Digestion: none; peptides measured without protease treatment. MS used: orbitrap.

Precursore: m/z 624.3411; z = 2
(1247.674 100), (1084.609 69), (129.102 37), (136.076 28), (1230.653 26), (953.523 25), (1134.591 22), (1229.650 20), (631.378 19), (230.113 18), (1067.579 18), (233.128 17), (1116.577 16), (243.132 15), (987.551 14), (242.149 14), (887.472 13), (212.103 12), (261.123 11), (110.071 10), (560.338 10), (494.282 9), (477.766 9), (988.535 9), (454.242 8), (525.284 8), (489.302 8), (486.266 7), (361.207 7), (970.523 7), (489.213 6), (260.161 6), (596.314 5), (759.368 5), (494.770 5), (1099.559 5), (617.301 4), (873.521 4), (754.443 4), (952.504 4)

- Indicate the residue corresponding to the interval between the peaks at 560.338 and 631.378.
  The gap equals 71.040 and corresponds to alanine (A), which has a residue mass of 71.037.

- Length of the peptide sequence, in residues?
  11 amino acid residues.

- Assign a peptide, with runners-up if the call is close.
  YPNNKAAKTQL
Probability correct: 99%

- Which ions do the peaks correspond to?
  immonium Y = 136.076, internal PN = 212.103, internal TQ = 230.113, a(2) = 233.128, y(2)-H2O = 242.149, y(2)-NH3 = 243.132, y(2) = 260.161, b(2) = 261.123, y(3) = 361.207, internal PNNK = 454.242, b(4) = 489.213, y(4) = 489.302, y(9)++ = 494.282, b(9)++ = 494.770, y(5) = 560.338, internal PNNKAA = 596.314, b(5) = 617.301, y(6) = 631.378, b(7) = 759.368, y(8) = 873.521, b(8) = 887.472, b(9)-H2O = 970.523, y(9) = 987.551, b(9) = 988.535, y(10)-NH3 = 1067.579, y(10) = 1084.609, b(10)-NH3 = 1099.559, b(10) = 1116.577, p = 1247.674